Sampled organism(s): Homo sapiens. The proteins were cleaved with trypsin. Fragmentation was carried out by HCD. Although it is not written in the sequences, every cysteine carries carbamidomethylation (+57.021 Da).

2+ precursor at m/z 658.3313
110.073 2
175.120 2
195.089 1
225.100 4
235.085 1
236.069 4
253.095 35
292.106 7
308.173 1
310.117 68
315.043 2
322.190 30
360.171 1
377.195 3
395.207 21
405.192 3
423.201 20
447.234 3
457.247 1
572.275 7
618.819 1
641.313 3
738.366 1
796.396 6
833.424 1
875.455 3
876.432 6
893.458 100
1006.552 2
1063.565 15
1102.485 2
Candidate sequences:
1. DHGIPPYVDFR, 0.99
Chemical formula: C61H86N16O17; Backbone bonds with an ion: 5 of 10; Species: Homo sapiens; Residues the ladder does not order: D1-H2, P5-D9
Interpreted peaks: y1 at 175.120 | y2 at 322.190 | y7 at 893.458 | y7++ at 447.234 | y8 at 1006.552 | y9 at 1063.565 | b2 at 253.095 | b3 at 310.117 | b4 at 423.201 | y7-H2O at 875.455 | y7-NH3 at 876.432 | b2-H2O at 235.085 | b3-H2O at 292.106 | b4-H2O at 405.192 | a2 at 225.100 | a4 at 395.207 | int HG at 195.089 | int HGI at 308.173 | int PPYV at 457.247 | int PPYVD at 572.275 | imm(H) at 110.073